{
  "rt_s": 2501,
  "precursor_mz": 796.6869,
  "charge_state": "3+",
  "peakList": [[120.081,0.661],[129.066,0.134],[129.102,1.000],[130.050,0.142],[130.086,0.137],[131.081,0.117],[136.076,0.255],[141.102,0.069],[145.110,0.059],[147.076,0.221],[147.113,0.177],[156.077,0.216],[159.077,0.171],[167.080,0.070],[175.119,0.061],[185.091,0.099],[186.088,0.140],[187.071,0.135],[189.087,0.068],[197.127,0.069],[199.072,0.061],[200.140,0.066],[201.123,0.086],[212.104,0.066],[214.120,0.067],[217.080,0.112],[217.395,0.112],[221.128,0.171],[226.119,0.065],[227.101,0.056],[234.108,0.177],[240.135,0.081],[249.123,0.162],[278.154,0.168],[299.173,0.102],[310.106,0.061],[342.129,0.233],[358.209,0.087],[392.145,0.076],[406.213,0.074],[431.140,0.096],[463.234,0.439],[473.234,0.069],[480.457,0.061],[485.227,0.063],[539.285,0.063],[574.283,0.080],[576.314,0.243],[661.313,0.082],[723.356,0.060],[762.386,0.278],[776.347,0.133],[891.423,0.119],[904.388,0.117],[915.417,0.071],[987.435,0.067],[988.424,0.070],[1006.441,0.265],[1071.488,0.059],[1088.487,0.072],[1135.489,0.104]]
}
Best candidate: SAKADTSDQTTFEDEGEIGQMK
Chance of being right: 99%
Modifications: none
Calculated mass: 2387.0435 Da
Precursor error: -1.9 ppm
Intensity explained: 68%
Backbone bonds with an ion: 16 of 21
Precursor neutral mass: 2387.039 Da
Annotated peaks: 129.102 [y1-H2O] | 120.081 [immonium F] | 463.234 [y4] | 762.386 [y7] | 1006.441 [y9] | 576.314 [y5] | 147.113 [y1] | 159.077 [b2] | 221.128 [int TF-CO] | 278.154 [y2] | 249.123 [int TF] | 186.088 [int GQ] | 130.086 [y1-NH3] | 187.071 [int AD] | 776.347 [b8] | 891.423 [y8] | 904.388 [b9] | 131.081 [a2] | 217.080 [int DT] | 1135.489 [y10] | 299.173 [int IGQ] | 431.140 [int EDEG] | 358.209 [b4] | 661.313 [b7] | 574.283 [b6] | 392.145 [int FED] | 406.213 [y3] | 1088.487 [b11-H2O] | 988.424 [b10-NH3] | 473.234 [b5] | 189.087 [int TS] | 987.435 [b10-H2O] | 200.140 [int AK] | 199.072 [int DT-H2O]

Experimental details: The sample: material: conidial surface peptides (trypsin shaving); medium: potato dextrose agar. Cleaved with trypsin. What were the spectra measured on? Q Exactive HF.